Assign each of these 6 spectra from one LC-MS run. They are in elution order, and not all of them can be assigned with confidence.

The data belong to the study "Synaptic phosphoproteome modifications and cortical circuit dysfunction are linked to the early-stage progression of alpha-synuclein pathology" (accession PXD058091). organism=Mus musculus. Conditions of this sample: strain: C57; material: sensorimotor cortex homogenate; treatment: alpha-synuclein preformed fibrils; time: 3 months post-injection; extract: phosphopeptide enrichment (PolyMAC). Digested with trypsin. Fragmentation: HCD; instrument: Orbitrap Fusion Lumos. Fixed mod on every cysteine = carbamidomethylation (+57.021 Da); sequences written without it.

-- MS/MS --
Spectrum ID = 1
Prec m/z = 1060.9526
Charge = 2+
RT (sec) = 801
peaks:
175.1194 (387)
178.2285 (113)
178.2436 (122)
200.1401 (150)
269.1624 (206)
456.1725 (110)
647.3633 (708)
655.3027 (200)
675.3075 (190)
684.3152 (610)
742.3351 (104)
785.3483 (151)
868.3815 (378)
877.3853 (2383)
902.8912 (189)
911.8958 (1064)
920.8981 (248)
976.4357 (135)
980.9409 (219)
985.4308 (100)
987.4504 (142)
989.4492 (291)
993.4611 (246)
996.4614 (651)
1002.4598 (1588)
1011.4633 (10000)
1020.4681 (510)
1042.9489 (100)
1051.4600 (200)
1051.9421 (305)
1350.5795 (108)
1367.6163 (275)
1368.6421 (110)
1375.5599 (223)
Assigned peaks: {"y1": 175.12, "b2": 200.14, "b3-H3PO4": 269.16, "y6": 647.36, "b7-H3PO4": 655.30, "y12-H2O++": 675.31, "y12++": 684.32, "b8-H3PO4": 742.34, "y14++": 785.35, "y16-H2O++": 868.38, "y16++": 877.39, "y17-H3PO4++": 911.90, "y9-NH3": 976.44, "y9": 993.46, "precursor-H3PO4++": 1011.46, "precursor-H2O++": 1051.46, "precursor-NH3++": 1051.94, "y12-NH3": 1350.58, "y12": 1367.62, "b13-H3PO4": 1375.56}
Leading candidate: AKS[Phospho]PSSDSWTCADASTGRR picked at isotope +1
How sure: 85%
Alternative assignments: AKSPS[Phospho]SDSWTCADASTGRR picked at isotope +1, probability 5%
Same sequence; the site is what is uncertain.
Molecular formula: C81H131N28O35PS

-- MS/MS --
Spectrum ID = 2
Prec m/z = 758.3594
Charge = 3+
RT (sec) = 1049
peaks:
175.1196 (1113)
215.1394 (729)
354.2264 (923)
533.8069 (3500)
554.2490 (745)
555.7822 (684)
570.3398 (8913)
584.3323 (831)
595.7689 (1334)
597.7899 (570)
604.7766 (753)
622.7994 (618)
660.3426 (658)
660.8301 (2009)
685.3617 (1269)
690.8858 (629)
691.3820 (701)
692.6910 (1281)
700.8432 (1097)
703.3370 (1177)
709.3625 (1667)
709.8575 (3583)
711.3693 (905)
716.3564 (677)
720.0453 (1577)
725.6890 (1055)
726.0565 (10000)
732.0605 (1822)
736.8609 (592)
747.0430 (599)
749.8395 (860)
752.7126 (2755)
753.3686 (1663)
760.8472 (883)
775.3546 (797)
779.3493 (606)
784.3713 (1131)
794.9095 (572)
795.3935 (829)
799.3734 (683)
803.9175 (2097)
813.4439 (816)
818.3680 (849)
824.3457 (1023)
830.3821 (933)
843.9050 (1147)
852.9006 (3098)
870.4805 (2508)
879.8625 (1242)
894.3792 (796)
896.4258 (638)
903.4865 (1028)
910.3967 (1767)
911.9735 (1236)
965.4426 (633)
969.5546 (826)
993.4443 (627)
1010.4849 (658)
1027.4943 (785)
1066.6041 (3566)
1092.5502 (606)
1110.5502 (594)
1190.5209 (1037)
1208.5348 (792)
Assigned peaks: {"a2": 215.14, "b13-H3PO4++": 700.84, "precursor-H3PO4+++": 725.69, "b13++": 749.84, "y14-H2O++": 784.37, "y15-H3PO4++": 794.91, "y15++": 843.91, "y9": 993.44}
Leading candidate: ELAICTVGRLS[Phospho]SMNPAFVMP
How sure: 20%
Alternative assignments: ELAICTVGRLSS[Phospho]MNPAFVMP, probability 20%; ELAICT[Phospho]VGRLSSMNPAFVMP, probability 10%
Same sequence; the site is what is uncertain.

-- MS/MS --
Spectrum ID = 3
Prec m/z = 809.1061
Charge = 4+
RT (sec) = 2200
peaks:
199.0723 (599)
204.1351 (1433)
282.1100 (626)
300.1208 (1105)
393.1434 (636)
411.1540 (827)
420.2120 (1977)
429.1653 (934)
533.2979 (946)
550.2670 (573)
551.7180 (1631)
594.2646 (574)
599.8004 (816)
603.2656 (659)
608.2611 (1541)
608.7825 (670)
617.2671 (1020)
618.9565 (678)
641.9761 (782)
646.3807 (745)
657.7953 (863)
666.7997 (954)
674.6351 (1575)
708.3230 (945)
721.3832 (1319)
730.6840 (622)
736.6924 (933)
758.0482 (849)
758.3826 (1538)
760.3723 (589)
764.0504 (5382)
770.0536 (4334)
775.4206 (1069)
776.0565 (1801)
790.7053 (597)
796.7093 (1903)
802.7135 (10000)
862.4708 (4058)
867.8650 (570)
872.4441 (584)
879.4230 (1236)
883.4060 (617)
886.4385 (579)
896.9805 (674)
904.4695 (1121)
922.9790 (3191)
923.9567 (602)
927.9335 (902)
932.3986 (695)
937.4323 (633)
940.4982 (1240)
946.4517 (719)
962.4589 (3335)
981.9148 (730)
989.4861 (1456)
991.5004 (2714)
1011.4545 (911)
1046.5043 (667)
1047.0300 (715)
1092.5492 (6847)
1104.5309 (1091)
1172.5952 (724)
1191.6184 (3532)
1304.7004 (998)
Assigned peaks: nothing assigned
Leading candidate: not identified

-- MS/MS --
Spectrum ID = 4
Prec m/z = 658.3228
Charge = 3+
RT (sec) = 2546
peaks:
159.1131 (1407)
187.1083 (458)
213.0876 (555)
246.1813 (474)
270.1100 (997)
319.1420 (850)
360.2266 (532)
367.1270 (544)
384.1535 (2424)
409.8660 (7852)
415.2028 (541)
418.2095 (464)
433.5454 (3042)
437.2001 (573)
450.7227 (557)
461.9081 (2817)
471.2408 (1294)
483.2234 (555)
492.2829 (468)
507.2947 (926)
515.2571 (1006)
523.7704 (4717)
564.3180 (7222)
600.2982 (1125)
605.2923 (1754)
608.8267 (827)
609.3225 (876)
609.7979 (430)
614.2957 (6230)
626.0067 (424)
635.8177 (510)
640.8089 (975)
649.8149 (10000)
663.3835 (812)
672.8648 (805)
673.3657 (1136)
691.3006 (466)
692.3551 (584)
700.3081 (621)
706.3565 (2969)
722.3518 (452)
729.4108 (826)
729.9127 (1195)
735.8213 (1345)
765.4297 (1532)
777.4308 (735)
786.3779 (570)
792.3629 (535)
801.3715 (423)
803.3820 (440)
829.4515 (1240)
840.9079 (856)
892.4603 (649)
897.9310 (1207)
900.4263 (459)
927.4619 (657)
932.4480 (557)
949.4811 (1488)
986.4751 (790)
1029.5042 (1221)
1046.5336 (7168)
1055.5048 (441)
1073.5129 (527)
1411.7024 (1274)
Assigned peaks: {"y7++": 437.20, "y6": 786.38, "b9": 986.48, "y9-H2O": 1055.50, "y9": 1073.51}
Leading candidate: ILASCPQ[Deamidated]QSLSPESYYK picked at isotope +1
How sure: 25%
Alternative assignments: ILASCPQQ[Deamidated]SLSPESYYK picked at isotope +1, probability 15%; ILASCPQQSLSPESYYK picked at isotope +2, probability 10%
A deamidated peptide is hard to tell from a heavier isotope of the unmodified one.

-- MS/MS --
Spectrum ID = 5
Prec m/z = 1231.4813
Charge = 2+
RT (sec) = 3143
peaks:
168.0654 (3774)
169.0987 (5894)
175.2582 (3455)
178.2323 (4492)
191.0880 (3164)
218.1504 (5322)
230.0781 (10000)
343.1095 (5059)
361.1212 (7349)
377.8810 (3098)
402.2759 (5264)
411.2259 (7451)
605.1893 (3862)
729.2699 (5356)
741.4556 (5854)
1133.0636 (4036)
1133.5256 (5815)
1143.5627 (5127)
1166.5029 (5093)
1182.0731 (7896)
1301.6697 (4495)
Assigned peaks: {"b2": 230.08, "b3-H2O": 343.11, "b3": 361.12, "b5": 605.19, "y6": 729.27}
Leading candidate: NDMDEPPPLDYGSGEDDGKS[Phospho]DK picked at isotope +1
How sure: 55%

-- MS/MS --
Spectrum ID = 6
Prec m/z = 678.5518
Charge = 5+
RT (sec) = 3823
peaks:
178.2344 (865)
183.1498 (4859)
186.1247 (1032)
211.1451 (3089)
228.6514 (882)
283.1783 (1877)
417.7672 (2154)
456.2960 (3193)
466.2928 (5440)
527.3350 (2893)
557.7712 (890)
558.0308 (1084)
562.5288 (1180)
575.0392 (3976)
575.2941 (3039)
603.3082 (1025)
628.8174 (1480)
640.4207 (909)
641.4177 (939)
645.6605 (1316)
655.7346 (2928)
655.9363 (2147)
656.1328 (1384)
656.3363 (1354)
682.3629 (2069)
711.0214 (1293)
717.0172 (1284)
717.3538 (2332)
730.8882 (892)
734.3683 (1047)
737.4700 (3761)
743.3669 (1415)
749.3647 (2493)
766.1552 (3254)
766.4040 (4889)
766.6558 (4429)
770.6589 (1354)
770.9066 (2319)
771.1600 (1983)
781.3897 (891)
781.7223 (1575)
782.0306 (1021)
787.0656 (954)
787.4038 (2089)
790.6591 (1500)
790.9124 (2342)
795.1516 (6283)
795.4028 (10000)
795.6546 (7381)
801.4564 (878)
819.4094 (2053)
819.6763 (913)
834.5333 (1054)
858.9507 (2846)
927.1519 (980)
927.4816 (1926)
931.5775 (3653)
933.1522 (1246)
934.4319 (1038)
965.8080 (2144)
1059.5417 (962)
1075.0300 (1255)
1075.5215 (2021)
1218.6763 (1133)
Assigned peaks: {"a2": 183.15, "b2": 211.15, "y4++": 228.65, "int PGK": 283.18, "y8++": 417.77, "y4": 456.30, "y9++": 466.29, "y5": 527.34, "y6": 640.42, "y31^5": 655.73, "y31^5 M+1": 655.94, "y31^5 M+2": 656.13, "y31^5 M+3": 656.34, "y7": 737.47, "y8": 834.53, "y16++": 858.95, "y9": 931.58, "y27+++": 965.81}
Leading candidate: LPPGKPGVGDVSRPFS[Phospho]PPIHS[Phospho]SSPPPIAPLAR picked at isotope +1
How sure: 30%
Alternative assignments: LPPGKPGVGDVSRPFS[Phospho]PPIHSSS[Phospho]PPPIAPLAR picked at isotope +1, probability 30%; LPPGKPGVGDVSRPFS[Phospho]PPIHSS[Phospho]SPPPIAPLAR picked at isotope +1, probability 10%; LPPGKPGVGDVS[Phospho]RPFSPPIHS[Phospho]SSPPPIAPLAR picked at isotope +1, probability 5%
Same sequence; the site is what is uncertain.